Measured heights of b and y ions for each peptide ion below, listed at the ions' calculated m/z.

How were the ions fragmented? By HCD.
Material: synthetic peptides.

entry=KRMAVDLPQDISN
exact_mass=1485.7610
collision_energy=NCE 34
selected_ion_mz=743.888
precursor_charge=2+
133.061, 198 = y1+
220.093, 211 = y2+
333.177, 31 = y3+
407.734, 51 = b7++
456.260, 69 = b8++
487.281, 54 = b4+
520.289, 101 = b9++
577.803, 595 = b10++
586.349, 132 = b5+
634.345, 54 = b11++
673.315, 164 = y6+
701.376, 999 = b6+
814.460, 841 = b7+
1039.572, 92 = b9+
1154.599, 384 = b10+

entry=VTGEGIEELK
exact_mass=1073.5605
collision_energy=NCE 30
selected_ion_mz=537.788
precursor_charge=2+
147.113, 168 = y1+
201.123, 450 = b2+
258.145, 19 = b3+
260.197, 147 = y2+
387.187, 51 = b4+
389.239, 40 = y3+
409.219, 18 = y7++
488.253, 125 = y9++
518.282, 135 = y4+
631.366, 55 = y5+
688.388, 292 = y6+
815.378, 25 = b8+
817.430, 119 = y7+
874.452, 999 = y8+
975.499, 480 = y9+

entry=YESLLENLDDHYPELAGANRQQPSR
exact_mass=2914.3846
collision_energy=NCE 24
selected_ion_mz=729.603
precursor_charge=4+
175.119, 8 = y1+
293.113, 392 = b2+
359.204, 2 = y3+
380.145, 97 = b3+
493.229, 26 = b4+
507.265, 11 = y9++
529.606, 3 = y14+++
542.784, 10 = y10++
575.292, 9 = y15+++
599.326, 22 = y11++
606.313, 22 = b5+
613.635, 29 = y16+++
615.321, 4 = y5+
651.977, 30 = y17+++
663.847, 6 = y12++
665.302, 9 = b11++
689.672, 27 = y18+++
712.374, 153 = y13++
727.686, 113 = y19+++
735.356, 10 = b6+
746.833, 7 = b12++
770.700, 272 = y20+++
793.905, 37 = y14++
808.395, 360 = y21+++
810.384, 4 = b21+++
846.089, 145 = y22+++
862.435, 23 = y15++
875.100, 999 = y23+++
914.432, 3 = b24+++
918.114, 98 = y24+++
919.948, 14 = y16++
977.462, 24 = y17++
1034.004, 10 = y18++
1077.510, 3 = b9+
1091.025, 13 = y19++
1155.547, 14 = y20++
1212.089, 3 = y21++

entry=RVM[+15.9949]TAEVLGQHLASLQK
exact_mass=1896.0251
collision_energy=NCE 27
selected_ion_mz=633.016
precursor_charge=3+
147.113, 999 = y1+
275.171, 135 = y2+
352.673, 95 = b6++
388.255, 79 = y3+
398.737, 479 = y7++
402.208, 215 = b7++
458.750, 174 = b8++
475.287, 210 = y4+
491.277, 215 = y9++
546.325, 468 = y5+
547.819, 336 = y10++
575.297, 91 = b5+
619.819, 792 = b11++
659.409, 451 = y6+
676.361, 390 = b12++
704.340, 584 = b6+
711.880, 620 = b13++
755.396, 677 = b14++
796.468, 404 = y7+
803.408, 903 = b7+
811.938, 245 = b15++
875.967, 775 = b16++
916.492, 255 = b8+
924.526, 181 = y8+
973.514, 211 = b9+
981.548, 444 = y9+
1094.632, 97 = y10+
1101.572, 465 = b10+

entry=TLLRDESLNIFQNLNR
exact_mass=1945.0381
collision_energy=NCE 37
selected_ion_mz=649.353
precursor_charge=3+
175.119, 206 = y1+
215.139, 139 = b2+
289.162, 137 = y2+
322.677, 8 = y5++
328.223, 9 = b3+
364.701, 8 = b6++
396.212, 19 = y6++
402.246, 150 = y3+
408.217, 18 = b7++
464.759, 8 = b8++
484.324, 48 = b4+
516.289, 485 = y4+
521.780, 28 = b9++
566.317, 15 = y9++
578.322, 28 = b10++
599.351, 70 = b5+
644.347, 739 = y5+
728.394, 159 = b6+
791.416, 999 = y6+
809.918, 5 = y13++
815.426, 418 = b7+
866.460, 45 = y14++
904.500, 162 = y7+
923.003, 5 = y15++
928.510, 284 = b8+
1018.543, 130 = y8+
1042.553, 793 = b9+
1155.637, 71 = b10+
1218.659, 6 = y10+
1302.705, 20 = b11+